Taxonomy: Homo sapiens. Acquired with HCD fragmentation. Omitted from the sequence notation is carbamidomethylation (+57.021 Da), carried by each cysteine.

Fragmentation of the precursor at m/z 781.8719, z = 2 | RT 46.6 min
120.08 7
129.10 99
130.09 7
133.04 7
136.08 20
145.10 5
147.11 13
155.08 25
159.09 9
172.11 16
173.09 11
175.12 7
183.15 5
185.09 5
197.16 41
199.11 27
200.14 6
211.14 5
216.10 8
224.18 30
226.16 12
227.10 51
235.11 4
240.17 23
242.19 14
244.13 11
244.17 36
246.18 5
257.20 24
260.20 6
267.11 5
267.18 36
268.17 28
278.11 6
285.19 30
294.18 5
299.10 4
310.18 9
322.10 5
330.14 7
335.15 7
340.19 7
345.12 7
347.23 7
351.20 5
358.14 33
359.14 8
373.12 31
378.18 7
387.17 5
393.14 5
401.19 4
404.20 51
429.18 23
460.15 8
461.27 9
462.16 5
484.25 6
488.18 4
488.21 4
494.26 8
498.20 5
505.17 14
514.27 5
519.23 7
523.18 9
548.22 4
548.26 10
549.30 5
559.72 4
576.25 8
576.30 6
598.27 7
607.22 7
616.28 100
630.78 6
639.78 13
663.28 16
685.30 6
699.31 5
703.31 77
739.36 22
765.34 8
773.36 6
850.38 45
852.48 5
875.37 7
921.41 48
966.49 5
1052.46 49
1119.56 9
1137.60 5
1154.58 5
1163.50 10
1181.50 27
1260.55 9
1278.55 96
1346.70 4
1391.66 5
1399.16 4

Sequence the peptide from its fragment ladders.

The precursor ion at m/z 781.8719 carries charge 2+, so its neutral mass is 1561.729 Da.

With water plus a proton (19.018) as the starting point, the y ladder from the C-terminus reads:
y1 147.11: +128.09 = K
y2 244.17: +97.06 = P
y3 404.20: +160.03 = C(+57.02)
y4 519.23: +115.03 = D
y5 616.28: +97.05 = P
y6 703.31: +87.03 = S
y7 850.38: +147.07 = F
y8 921.41: +71.03 = A
y9 1052.46: +131.05 = M
y10 1181.50: +129.04 = E
y11 1278.55: +97.05 = P
Subtract the last y ion from the whole peptide (MH+): 284.19 = a gap (could be K + R, in either order)

We read the b series from the N-terminus, starting from a proton (1.007):
b1 172.11: +171.10 = K with the terminal +43.01
b2 285.19: +113.08 = L/I

(+43.01)-KLPEMAFSPDCPK matches; calculated mass 1561.727 Da. These steps cannot tell L from I.

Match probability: 0.99
Peak identities:
F immonium: 120.08
y1-H2O: 129.10
y1-NH3: 130.09
C(cam) immonium: 133.04
y1: 147.11
b1: 172.11
LP-CO internal: 183.15
SP internal: 185.09
PE-CO internal: 199.11
LP internal: 211.14
y2-H2O: 226.16
PE internal: 227.10
FS internal: 235.11
y2: 244.17
a2: 257.20
b2-H2O: 267.18
b2-NH3: 268.17
b2: 285.19
LPE internal: 340.19
PEM internal: 358.14
PDC internal: 373.12
y3-NH3: 387.17
y3: 404.20
PEMA internal: 429.18
SPDC internal: 460.15
b4-NH3: 494.26
y4: 519.23
PEMAF internal: 576.25
y5-H2O: 598.27
y5: 616.28
y11-H2O 2+: 630.78
y11 2+: 639.78
PEMAFS internal: 663.28
y6-H2O: 685.30
y6: 703.31
prec-NH3 2+: 773.36
y7: 850.38
y8: 921.41
y9: 1052.46
y10-H2O: 1163.50
y10: 1181.50
y11: 1278.55